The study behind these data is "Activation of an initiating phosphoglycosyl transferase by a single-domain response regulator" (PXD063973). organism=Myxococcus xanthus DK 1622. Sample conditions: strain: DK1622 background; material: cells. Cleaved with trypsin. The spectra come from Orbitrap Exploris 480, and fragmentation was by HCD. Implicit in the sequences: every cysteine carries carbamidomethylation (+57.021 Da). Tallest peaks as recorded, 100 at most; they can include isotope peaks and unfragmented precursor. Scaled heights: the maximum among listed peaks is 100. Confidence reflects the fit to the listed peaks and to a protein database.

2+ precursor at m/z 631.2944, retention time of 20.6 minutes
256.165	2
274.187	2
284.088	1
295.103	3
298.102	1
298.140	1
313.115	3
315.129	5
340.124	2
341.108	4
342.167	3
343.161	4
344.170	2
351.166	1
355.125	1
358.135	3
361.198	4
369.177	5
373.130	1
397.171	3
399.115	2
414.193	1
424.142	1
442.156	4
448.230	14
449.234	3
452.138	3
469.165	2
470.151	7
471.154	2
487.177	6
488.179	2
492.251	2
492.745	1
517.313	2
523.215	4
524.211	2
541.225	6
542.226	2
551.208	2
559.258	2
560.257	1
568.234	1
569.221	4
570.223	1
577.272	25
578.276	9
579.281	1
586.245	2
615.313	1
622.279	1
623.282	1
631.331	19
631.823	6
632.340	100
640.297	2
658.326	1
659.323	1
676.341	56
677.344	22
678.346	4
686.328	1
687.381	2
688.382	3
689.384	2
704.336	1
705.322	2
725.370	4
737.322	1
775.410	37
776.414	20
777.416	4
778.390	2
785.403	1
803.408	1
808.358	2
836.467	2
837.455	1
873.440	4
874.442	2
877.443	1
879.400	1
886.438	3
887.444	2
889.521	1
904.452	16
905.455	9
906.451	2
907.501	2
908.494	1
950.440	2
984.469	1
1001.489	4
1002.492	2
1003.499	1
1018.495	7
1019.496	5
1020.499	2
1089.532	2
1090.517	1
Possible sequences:
1) GDANEVVESWR (very high)
Elemental formula: C53H80N16O20; Theoretical neutral mass: 1260.5735 Da; Precursor mass error: +0.6 ppm; Share of listed intensity explained: 55%; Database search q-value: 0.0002; Source protein: Transketolase (tkt, Q1CVV7); Position in protein: 509-519; Protein's organism: Myxococcus xanthus; Neutral mass: 1260.574 Da; Peptide ends: one end was not made by the enzyme
Peak labels: y2 = 361.20, y3 = 448.23, y4 = 577.27, y5 = 676.34, y6 = 775.41, y7 = 904.45, y8 = 1018.50, y9 = 1089.53, b4 = 358.14, b5 = 487.18, b6 = 586.25, y2-NH3 = 344.17, y4-H2O = 559.26, y5-H2O = 658.33, y7-H2O = 886.44, b4-H2O = 340.12, b4-NH3 = 341.11, b5-H2O = 469.17, b5-NH3 = 470.15, b6-H2O = 568.23, b6-NH3 = 569.22, int ANE = 315.13, int NEV = 343.16, y3 M+1 = 449.23, b5-NH3 M+1 = 471.15, b5 M+1 = 488.18, y4-H2O M+1 = 560.26, b6-NH3 M+1 = 570.22, y4 M+1 = 578.28, y4 M+2 = 579.28, y5 M+1 = 677.34, y5 M+2 = 678.35, y6 M+1 = 776.41, y6 M+2 = 777.42, y7-H2O M+1 = 887.44, y7 M+1 = 905.46, y7 M+2 = 906.45, y8 M+1 = 1019.50, y8 M+2 = 1020.50